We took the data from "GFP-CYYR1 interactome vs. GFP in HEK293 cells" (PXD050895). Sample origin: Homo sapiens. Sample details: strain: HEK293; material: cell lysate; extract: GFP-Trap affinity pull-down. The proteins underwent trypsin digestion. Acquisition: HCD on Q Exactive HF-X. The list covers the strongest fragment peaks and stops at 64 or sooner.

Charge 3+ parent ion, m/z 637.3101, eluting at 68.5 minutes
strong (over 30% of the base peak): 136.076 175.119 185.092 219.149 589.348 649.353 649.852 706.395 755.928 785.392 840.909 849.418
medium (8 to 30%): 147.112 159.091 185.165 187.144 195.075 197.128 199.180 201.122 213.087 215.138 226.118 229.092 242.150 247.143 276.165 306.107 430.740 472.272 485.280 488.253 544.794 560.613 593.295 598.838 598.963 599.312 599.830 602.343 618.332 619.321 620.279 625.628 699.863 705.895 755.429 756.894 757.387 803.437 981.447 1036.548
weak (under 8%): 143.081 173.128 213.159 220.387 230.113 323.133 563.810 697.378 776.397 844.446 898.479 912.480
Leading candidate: DPQGNYFIDRDGPLFR
How sure: secure
Mods: none; Calculated monoisotopic mass: 1908.9119 Da; Cleavages seen: 10 of 15; Protein's organism: Homo sapiens; Observed mass: 1908.908 Da
Peak assignments: {"785.392": "y13++", "136.076": "Imm-Y", "175.119": "y1", "185.092": "a2", "840.909": "y14-NH3++", "849.418": "y14++", "589.348": "y5", "430.740": "y7++", "618.332": "y10++", "213.087": "b2", "699.863": "y11++", "756.894": "y12++", "195.075": "b2-H2O", "226.118": "internal PQ", "544.794": "y9++", "488.253": "y8++", "776.397": "y13-H2O++", "323.133": "b3-H2O"}